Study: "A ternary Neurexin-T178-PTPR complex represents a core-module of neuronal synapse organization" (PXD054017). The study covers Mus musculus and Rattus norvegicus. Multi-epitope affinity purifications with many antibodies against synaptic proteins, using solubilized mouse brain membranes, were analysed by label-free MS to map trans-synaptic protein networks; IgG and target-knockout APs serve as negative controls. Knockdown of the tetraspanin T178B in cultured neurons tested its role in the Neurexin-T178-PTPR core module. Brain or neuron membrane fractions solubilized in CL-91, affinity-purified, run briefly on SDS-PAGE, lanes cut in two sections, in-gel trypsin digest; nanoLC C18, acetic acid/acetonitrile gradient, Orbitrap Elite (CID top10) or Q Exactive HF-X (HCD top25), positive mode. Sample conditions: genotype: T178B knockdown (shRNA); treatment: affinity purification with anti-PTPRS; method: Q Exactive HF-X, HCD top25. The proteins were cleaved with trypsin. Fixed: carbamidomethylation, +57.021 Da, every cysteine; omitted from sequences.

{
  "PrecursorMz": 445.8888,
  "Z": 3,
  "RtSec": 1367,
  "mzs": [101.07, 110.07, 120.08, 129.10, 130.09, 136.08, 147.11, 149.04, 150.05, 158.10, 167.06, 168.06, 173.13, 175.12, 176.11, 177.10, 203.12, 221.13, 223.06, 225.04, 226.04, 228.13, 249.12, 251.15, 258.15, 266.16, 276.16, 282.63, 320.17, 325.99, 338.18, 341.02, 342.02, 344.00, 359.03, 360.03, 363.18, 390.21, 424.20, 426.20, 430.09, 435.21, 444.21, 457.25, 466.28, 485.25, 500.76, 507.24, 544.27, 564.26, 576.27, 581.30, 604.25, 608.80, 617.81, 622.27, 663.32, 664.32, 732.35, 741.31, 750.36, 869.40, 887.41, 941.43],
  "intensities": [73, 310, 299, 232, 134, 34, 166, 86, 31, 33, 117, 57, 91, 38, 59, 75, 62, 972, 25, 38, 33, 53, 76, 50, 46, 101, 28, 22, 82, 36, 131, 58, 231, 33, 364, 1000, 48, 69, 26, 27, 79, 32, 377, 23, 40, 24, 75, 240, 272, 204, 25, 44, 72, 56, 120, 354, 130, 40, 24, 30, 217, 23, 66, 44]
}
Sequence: TFSLHKN[+0.9840]GSSEK
Confidence: very strong
Theoretical neutral mass: 1334.6466 Da
Mass error: -1.6 ppm
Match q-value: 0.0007
Residues the ladder does not order: G8-S9
Matched peaks:
Imm-H	110.07
Imm-F	120.08
y1-H2O	129.10
y1-NH3	130.09
y1	147.11
a2	221.13
b2	249.12
internal LH	251.15
y2-H2O	258.15
internal HK	266.16
y2	276.16
internal SLH-H2O	320.17
internal SLH	338.18
y3	363.18
b8-NH3^2	435.21
y8^2	444.21
internal SLHK	466.28
internal FSLH	485.25
y9^2	500.76
y5	507.24
y10^2	544.27
y6-H2O	604.25
y11-H2O^2	608.80
y11^2	617.81
y6	622.27
y7-H2O	732.35
y7	750.36
y8	887.41